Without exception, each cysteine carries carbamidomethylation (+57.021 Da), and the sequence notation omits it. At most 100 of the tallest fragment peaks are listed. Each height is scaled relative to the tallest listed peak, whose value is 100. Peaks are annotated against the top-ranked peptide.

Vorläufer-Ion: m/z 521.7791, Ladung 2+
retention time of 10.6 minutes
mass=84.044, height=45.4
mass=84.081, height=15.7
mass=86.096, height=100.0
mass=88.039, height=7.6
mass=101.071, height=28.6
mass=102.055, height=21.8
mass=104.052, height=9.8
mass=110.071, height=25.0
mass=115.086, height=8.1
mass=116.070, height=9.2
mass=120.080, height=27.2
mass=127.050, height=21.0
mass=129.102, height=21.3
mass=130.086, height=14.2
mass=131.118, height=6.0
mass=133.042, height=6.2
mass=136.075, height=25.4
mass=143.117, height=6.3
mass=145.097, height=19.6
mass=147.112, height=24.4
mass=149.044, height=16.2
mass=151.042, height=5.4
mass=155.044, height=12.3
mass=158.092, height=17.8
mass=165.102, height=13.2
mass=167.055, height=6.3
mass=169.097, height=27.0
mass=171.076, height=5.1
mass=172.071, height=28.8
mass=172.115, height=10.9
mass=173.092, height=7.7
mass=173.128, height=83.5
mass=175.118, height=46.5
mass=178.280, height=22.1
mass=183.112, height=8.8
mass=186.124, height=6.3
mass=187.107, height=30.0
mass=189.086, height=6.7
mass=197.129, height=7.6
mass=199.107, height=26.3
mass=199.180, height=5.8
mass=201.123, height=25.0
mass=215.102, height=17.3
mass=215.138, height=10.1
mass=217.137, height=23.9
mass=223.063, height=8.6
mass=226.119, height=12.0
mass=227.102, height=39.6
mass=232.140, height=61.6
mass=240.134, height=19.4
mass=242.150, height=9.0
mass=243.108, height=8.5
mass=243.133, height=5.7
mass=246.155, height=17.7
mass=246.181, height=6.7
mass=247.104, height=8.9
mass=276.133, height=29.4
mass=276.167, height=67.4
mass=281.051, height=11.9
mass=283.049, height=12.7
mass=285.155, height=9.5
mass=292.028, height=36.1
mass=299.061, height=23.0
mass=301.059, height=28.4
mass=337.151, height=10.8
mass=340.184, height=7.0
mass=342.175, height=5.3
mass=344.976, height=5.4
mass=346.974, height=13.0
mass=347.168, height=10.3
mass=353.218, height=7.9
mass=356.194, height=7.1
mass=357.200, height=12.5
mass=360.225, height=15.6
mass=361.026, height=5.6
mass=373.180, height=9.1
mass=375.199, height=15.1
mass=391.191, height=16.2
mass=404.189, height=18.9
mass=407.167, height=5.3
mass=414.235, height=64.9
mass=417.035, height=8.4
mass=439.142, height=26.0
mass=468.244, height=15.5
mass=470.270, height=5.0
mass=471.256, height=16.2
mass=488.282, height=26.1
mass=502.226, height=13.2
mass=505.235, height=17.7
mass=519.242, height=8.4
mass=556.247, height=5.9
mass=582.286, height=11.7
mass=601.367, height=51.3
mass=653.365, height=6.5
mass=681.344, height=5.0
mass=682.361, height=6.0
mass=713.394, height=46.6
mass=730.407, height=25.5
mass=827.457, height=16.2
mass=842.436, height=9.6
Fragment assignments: [(86.096, "immonium L/I"), (173.128, "a2"), (713.394, "y6"), (175.118, "y1"), (84.044, "immonium E-H2O"), (101.071, "immonium Q"), (488.282, "y4"), (201.123, "b2"), (102.055, "immonium E"), (158.092, "y1-NH3"), (246.155, "y2"), (471.256, "y8²⁺"), (468.244, "int. EPQL"), (375.199, "y3"), (357.200, "y6²⁺"), (842.436, "y7"), (183.112, "b2-H2O"), (470.270, "y4-H2O")]
Top hit: TVEPQLEAR (99%)
PTMs: none
Elemental formula: C44H75N13O16
Theoretical neutral mass: 1041.5455 Da
Bonds covered: 7 of 8
Source protein: Filamin-A (FLNA, P21333)
Protein positions: 429-437
Peptide ends: one end was not made by the enzyme
Order not fixed by the main ion series: P4-Q5

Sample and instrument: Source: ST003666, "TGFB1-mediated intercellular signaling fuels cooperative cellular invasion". Sampled organism(s): Homo sapiens. The study asks how leader and follower cell subpopulations, isolated from a collectively invading cancer cell population by image-guided selection (SaGA), communicate during cooperative invasion. Conditioned media from the two subpopulations were compared by label-free proteomics to define differences in their secreted proteins. Recorded for this sample: material: conditioned medium; strain: follower subpopulation. The protein sample was treated with trypsin for digestion. Run on Thermo Orbitrap Fusion Lumos Tribrid, fragmented with HCD.